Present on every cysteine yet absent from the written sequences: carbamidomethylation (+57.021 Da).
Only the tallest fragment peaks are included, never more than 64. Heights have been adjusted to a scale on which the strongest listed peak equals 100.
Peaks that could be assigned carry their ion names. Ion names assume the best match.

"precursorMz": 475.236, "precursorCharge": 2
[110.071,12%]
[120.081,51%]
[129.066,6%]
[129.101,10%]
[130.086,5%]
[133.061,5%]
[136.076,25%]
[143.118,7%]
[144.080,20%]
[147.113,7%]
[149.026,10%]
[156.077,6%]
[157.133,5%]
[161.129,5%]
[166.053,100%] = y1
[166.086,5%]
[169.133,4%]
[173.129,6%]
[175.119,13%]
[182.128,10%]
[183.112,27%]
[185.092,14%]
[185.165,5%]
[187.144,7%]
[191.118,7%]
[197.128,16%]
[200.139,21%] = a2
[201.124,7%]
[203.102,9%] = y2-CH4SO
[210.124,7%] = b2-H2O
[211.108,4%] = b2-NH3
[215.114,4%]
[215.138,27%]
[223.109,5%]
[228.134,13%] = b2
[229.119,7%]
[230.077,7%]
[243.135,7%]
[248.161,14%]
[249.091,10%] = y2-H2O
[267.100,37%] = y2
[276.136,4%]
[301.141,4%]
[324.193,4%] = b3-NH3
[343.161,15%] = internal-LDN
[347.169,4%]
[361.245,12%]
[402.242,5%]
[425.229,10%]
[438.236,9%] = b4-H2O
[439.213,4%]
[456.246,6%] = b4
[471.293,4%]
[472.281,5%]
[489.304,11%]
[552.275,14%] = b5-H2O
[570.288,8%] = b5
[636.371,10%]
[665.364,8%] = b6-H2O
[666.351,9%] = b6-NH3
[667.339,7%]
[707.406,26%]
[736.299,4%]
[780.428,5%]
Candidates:
1) QVLDNLTM(+15.99) 99%
Mods: oxidation on M8; Molecular formula: C39H68N10O15S; Calculated monoisotopic mass: 948.4586 Da; Cleavages seen: 5 of 7; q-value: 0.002; Source protein: Keratin, type I cytoskeletal 9 (KRT9, P35527); Stretches of unproven order: Q1-V2, L3-D4

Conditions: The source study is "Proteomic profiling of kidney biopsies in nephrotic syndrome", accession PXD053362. This one is from Homo sapiens. Kidney biopsies from children and adults with idiopathic nephrotic syndrome, classified as minimal change disease or focal segmental glomerulosclerosis across three age groups, were laser-microdissected into glomeruli and tubulointerstitium and analysed by label-free proteomics. The aim was to find proteomic patterns related to histological pattern and age. Conditions of this sample: material: laser-microdissected kidney biopsy tissue (FFPE); clinical group: idiopathic nephrotic syndrome. Digestion was done with trypsin. Acquired on Orbitrap Exploris 480 with HCD.